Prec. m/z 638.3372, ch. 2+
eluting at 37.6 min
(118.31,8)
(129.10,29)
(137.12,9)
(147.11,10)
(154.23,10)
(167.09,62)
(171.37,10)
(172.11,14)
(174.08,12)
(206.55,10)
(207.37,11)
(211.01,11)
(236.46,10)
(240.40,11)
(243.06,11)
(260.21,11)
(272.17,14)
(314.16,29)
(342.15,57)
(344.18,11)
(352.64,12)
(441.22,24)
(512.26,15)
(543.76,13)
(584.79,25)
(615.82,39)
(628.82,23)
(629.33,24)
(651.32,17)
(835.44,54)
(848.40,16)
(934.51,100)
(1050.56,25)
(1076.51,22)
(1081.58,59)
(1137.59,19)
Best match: [+57.0215]-HFVALSTNTTK (55%); alternatively H[+57.0215]FVALSTNTTK (30%)
Too few site-determining ions to place the modification firmly.
Protein: Glucose-6-phosphate isomerase (GPI, P06744); Precursor neutral mass: 1274.660 Da
Fragment assignments, assuming the first:
147.11	y1+ +K
651.32	y6+
835.44	y8+ +AL
934.51	y9+ +V
1081.58	y10+ +F
342.15	b2+ +[+57.0215]-HF
441.22	b3+ +V
512.26	b4+ +A
129.10	y1-H2O+
167.09	a1+
314.16	a2+
629.33	prec-H2O++

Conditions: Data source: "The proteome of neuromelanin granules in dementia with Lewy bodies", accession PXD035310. The biological source of the sample is Homo sapiens. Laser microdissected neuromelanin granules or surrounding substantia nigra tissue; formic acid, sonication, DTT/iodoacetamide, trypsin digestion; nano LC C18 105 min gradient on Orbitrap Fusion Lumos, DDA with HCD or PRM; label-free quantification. The sample was digested using trypsin. The spectra come from Orbitrap Fusion Lumos, and fragmentation was by HCD.